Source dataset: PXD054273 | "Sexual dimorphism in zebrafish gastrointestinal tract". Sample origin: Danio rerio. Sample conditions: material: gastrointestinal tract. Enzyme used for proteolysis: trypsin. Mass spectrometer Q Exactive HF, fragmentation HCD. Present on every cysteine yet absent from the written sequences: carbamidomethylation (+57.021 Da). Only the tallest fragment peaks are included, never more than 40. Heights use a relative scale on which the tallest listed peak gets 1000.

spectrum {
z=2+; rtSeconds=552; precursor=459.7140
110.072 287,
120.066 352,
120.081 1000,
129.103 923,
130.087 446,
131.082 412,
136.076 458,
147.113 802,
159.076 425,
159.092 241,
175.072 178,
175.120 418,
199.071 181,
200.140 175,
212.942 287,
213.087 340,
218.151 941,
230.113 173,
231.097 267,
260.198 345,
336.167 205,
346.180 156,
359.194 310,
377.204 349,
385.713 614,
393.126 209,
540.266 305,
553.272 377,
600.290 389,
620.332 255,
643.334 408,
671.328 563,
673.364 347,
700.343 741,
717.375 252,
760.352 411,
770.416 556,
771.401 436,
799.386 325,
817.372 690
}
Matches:
1. TGGYYTEK [99%]
Molecular formula: C41H59N9O15
Error: +0.4 ppm
Matched intensity: 33%
Backbone bonds with an ion: 5 of 7
Species: Danio rerio
Residues whose order the peaks leave open: G3-Y4, T6-E7
Peak assignments: y1-H2O 129.103, y1-NH3 130.087, a2 131.082, imm. Y 136.076, y1 147.113, b2 159.076, y3-H2O 359.194, y3 377.204, y4 540.266, y6 760.352, y7 817.372